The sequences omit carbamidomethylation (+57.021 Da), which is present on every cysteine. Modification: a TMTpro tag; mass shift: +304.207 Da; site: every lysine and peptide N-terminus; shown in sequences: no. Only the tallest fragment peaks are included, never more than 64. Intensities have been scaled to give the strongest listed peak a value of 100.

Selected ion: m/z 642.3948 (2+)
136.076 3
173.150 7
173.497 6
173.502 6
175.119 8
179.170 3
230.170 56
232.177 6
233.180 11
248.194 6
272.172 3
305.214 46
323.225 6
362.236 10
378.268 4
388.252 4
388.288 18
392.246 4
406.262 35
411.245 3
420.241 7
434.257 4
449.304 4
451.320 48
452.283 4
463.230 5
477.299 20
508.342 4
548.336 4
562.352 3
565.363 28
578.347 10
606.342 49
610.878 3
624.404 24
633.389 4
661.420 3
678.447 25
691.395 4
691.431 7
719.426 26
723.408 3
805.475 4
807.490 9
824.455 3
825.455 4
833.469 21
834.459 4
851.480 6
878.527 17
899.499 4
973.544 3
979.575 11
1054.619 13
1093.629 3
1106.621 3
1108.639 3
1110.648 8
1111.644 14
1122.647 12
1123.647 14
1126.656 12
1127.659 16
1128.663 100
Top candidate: TAEVAGK
How sure: good, 90%
Modified residues: only the fixed ones; Calculated monoisotopic mass: 1282.7742 Da; Share of listed intensity explained: 38%; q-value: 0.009; Protein match: AT hook containing transcription factor 1 (Ahctf1, A0A0G2K160); Taxon: Rattus norvegicus; Measured neutral mass: 1282.775 Da; Residues whose order the peaks leave open: V4-A5
Fragment ions:
y1	451.320
y2	508.342
y4	678.447
y5	807.490
y6	878.527
b1	406.262
b2	477.299
b3	606.342
b6	833.469
y3-NH3	562.352
y4-NH3	661.420
a1	378.268
a2	449.304
a3	578.347
a6	805.475
p-H2O^2	633.389
whole tag	305.214

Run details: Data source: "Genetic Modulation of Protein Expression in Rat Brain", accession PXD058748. The sample originates from Rattus norvegicus. Sample conditions: material: whole brain. The proteins were cleaved with trypsin. Recorded with HCD fragmentation (instrument: Orbitrap Fusion).